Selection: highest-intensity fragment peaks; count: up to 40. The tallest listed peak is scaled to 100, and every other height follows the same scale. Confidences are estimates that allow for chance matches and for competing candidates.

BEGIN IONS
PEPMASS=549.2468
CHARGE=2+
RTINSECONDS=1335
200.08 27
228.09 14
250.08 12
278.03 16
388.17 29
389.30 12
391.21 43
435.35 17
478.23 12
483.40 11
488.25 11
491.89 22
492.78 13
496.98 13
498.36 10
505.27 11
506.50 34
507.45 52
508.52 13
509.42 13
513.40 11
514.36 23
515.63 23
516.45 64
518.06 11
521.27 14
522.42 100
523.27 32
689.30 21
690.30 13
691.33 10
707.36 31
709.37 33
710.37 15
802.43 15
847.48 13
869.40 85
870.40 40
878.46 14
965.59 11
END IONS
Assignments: {"a2": 250.08, "b2": 278.03, "b3": 391.21, "b4": 478.23, "y5-H2O": 488.25, "y7-H2O": 689.30, "y7": 707.36, "y8-H2O": 802.43, "b8": 878.46}
Candidate sequences: {"NYISNSAQSN": "confident, 99%"}
Theoretical neutral mass: 1096.4785 Da | Intensity explained: 18% | Backbone bonds with an ion: 4 of 9 | Observed mass: 1096.479 Da

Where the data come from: Species in the dataset: Mus musculus and Rattus norvegicus. Experimental condition: material: brain membrane fraction; treatment: affinity purification with anti-NRX1-3; method: Orbitrap Elite, CID top10. Digestion was done with trypsin. Ions fragmented via CID. Expect fragment mass errors of up to 0.5 m/z.